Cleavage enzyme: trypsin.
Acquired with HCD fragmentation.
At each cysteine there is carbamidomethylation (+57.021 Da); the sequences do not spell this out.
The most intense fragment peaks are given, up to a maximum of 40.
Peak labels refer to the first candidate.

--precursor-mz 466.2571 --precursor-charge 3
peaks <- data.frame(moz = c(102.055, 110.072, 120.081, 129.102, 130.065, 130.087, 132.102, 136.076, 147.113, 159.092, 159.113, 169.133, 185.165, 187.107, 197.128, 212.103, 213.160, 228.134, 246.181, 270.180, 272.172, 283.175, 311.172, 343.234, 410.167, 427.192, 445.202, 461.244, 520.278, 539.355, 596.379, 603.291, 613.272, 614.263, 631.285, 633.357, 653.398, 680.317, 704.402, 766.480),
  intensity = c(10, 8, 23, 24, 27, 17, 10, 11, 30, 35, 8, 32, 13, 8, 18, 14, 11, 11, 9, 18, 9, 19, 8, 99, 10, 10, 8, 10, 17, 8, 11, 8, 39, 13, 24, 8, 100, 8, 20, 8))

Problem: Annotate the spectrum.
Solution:
147.113: y1 +K
246.181: y2 +V
343.234: y3 +P
539.355: y5 +PV
270.180: y5(2+)
596.379: y6 +G
653.398: y7 +G
766.480: y8 +I
445.202: b5
631.285: b6 +W
129.102: y1-H2O
130.087: y1-NH3
212.103: b2-H2O
427.192: b5-H2O
613.272: b6-H2O
614.263: b6-NH3
603.291: a6
169.133: internal PV-CO
197.128: internal PV
228.134: internal IGG
311.172: internal GGPV
159.092: Imm-W

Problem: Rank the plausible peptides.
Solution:
1. QTGTGWIGGPVPVK, 0.99